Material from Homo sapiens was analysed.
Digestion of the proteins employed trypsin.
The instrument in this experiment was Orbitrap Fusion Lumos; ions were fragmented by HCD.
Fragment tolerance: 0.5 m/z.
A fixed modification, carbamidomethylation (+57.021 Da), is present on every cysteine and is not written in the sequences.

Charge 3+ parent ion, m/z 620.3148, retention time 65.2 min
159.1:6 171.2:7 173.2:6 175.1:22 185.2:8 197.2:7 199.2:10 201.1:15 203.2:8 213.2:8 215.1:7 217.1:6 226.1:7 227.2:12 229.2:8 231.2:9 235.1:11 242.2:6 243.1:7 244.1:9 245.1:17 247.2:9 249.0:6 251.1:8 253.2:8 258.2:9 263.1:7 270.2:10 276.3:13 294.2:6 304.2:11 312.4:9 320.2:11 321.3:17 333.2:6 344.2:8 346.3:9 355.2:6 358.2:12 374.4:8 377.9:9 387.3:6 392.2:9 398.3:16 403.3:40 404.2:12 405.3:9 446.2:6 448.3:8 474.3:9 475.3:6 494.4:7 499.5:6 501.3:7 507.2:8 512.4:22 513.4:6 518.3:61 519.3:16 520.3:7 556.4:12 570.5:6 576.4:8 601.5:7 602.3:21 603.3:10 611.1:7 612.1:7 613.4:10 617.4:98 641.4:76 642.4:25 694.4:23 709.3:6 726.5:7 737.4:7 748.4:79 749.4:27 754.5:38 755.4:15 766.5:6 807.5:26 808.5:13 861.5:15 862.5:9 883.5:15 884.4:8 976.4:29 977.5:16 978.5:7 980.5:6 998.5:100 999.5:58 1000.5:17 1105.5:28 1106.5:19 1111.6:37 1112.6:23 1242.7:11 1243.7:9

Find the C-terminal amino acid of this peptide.
Arginine, R.

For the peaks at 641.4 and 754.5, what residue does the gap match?
That is a gap of 113.1, so it matches leucine or isoleucine (L/I) (residue mass 113.1).

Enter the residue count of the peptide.
It contains 15 residues.

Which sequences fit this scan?
RLQNEIEDLMVDVER
Conf.: 99%

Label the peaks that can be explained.
175.1	y1
242.2	a2
253.2	b2-NH3
270.2	b2
304.2	y2
321.3	b5^2+
377.9	b6^2+
398.3	b3
403.3	y3
404.2	y3 13C
501.3	y4-NH3
512.4	b4
513.4	b4 13C
518.3	y4
519.3	y4 13C
556.4	b9^2+
617.4	y5
641.4	b5
642.4	b5 13C
726.5	a6
737.4	b6-NH3
748.4	y6
749.4	y6 13C
754.5	b6
755.4	b6 13C
861.5	y7
862.5	y7 13C
883.5	b7
884.4	b7 13C
976.4	y8
977.5	y8 13C
980.5	b8-H2O
998.5	b8
999.5	b8 13C
1105.5	y9
1106.5	y9 13C
1111.6	b9
1112.6	b9 13C
1242.7	b10
1243.7	b10 13C

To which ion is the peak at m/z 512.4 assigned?
The peak at m/z 512.4 is b4: the first 4 residues (RLQN), charge 1+.